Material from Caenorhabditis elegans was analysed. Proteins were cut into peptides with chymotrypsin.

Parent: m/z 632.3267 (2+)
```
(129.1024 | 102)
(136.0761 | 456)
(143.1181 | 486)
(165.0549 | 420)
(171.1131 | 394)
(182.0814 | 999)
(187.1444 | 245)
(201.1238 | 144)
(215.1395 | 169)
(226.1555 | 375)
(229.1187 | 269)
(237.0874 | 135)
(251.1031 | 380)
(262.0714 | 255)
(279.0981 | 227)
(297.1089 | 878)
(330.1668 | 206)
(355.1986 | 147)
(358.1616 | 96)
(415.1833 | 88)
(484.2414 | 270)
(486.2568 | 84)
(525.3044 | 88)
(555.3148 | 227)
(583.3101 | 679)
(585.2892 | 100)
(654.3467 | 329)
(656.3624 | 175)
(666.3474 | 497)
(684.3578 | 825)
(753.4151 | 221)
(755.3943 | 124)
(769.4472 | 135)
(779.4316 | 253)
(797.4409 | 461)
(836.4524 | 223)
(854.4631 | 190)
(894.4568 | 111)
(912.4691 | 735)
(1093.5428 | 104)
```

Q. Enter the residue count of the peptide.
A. Residues: 11.

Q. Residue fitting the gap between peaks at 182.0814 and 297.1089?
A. Gap 115.0275: aspartate (D), residue mass 115.0269.

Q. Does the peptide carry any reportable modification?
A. Negative.

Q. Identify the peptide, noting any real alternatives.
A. VAPKEEVTLDY - firm, 99%

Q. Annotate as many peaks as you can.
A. y1 (182.0814), y2 (297.1089), y9 (1093.5428), b2 (171.1131), b5 (525.3044), b6 (654.3467), b7 (753.4151), b8 (854.4631), y2-H2O (279.0981), b8-H2O (836.4524), a2 (143.1181), internal EVT (330.1668), internal PKE (355.1986), internal EEV (358.1616), internal PKEE (484.2414), internal KEEV (486.2568), internal PKEEV (583.3101), internal PKEEVT (684.3578), imm(Y) (136.0761)

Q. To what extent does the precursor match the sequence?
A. Against the calculated m/z of 632.3270, the error is -0.5 ppm.